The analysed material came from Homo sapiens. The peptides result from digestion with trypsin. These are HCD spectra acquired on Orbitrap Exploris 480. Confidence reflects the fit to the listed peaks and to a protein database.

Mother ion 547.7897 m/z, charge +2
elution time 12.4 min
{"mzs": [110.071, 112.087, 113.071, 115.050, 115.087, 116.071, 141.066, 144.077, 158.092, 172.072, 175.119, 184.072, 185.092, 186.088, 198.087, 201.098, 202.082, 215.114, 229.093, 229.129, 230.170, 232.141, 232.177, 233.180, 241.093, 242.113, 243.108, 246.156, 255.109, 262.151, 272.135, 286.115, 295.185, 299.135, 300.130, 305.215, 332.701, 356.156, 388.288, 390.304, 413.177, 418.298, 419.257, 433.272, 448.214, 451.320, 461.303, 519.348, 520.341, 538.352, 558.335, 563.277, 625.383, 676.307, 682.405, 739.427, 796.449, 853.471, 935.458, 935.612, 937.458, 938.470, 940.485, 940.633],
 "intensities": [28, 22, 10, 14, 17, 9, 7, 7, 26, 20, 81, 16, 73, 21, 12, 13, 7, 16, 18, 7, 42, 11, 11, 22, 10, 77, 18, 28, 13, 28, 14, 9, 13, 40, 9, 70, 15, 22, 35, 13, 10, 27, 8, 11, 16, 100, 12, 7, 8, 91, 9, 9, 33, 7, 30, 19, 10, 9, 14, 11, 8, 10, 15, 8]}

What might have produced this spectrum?
[+42.0106]-AAGGGGGSSK[+304.2071] (confidence 0.99)

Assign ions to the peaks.
172.07 is internal GGG | 184.07 is internal GGS-H2O | 185.09 is b2 | 186.09 is internal AGG | 202.08 is internal GGS | 229.09 is internal GGGG | 242.11 is b3 | 243.11 is internal AGGG | 299.14 is b4 | 305.22 is intact tag | 356.16 is b5 | 413.18 is b6 | 451.32 is y1 | 520.34 is y2-H2O | 538.35 is y2 | 625.38 is y3 | 682.41 is y4 | 739.43 is y5 | 796.45 is y6 | 853.47 is y7